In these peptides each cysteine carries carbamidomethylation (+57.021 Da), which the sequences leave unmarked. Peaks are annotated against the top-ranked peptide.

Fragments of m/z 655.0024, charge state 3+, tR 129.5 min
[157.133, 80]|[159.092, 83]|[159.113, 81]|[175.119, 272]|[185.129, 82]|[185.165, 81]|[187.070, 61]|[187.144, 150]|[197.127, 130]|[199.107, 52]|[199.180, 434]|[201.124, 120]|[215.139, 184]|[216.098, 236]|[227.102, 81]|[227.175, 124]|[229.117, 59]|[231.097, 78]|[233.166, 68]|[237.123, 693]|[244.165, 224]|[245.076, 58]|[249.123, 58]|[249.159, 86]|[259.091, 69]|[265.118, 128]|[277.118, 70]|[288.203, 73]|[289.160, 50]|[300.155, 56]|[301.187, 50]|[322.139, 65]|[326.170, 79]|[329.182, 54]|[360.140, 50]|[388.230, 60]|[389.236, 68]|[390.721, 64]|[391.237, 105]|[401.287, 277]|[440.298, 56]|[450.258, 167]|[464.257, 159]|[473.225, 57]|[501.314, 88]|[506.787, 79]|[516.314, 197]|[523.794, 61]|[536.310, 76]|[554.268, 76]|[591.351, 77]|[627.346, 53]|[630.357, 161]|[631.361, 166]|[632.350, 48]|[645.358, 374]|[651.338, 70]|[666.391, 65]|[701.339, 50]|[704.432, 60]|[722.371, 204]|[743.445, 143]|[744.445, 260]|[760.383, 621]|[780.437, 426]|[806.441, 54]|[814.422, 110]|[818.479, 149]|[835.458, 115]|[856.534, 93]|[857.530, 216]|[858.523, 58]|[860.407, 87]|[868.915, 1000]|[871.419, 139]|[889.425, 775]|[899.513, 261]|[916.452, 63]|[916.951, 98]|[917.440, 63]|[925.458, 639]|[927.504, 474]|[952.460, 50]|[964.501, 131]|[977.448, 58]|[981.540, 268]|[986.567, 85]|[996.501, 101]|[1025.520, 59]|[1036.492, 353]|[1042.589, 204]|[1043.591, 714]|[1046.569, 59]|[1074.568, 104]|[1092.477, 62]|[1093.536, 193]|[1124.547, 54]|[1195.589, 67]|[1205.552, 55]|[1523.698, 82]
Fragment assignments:
- 175.12: y1
- 288.20: y2
- 401.29: y3
- 516.31: y4
- 645.36: y5
- 760.38: y6
- 889.43: y7
- 1036.49: y8
- 1523.70: y12
- 868.92: y14²⁺
- 925.46: y15²⁺
- 227.18: b2
- 440.30: b4
- 666.39: b6
- 780.44: b7
- 390.72: b7²⁺
- 927.50: b8
- 464.26: b8²⁺
- 1074.57: b9
- 627.35: y5-H2O
- 871.42: y7-H2O
- 860.41: y14-NH3²⁺
- 916.45: y15-H2O²⁺
- 916.95: y15-NH3²⁺
- 199.18: a2
- 899.51: a8
- 199.11: int PE-CO
- 201.12: int DL-CO
- 227.10: int PE
- 229.12: int DL
- 245.08: int ED
- 249.12: int FE-CO
- 277.12: int FE
First choice: ILGRPENFFEDEDLIR, 0.99
Modifications: none
Molecular formula: C88H135N23O28
Calculated monoisotopic mass: 1961.9847 Da
Error: +0.3 ppm
Bonds covered: 13 of 15
From protein: DNA-directed RNA polymerase subunit beta (rpoB, O67762)
Neutral mass: 1961.985 Da
Order not shown by the fragments: G3-R4, P5-E6

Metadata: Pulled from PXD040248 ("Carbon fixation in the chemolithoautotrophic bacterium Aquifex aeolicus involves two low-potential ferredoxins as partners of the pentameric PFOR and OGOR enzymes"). The sample was obtained from Aquifex aeolicus. Experimental condition: strain: VF5; material: cells; medium: SME mineral medium with thiosulfate under H2/CO2; time: late exponential phase; extract: total protein extract (5% SDS), S-Trap digestion. Proteins were digested with trypsin. The measurements used Q Exactive as the mass spectrometer and HCD for fragmentation.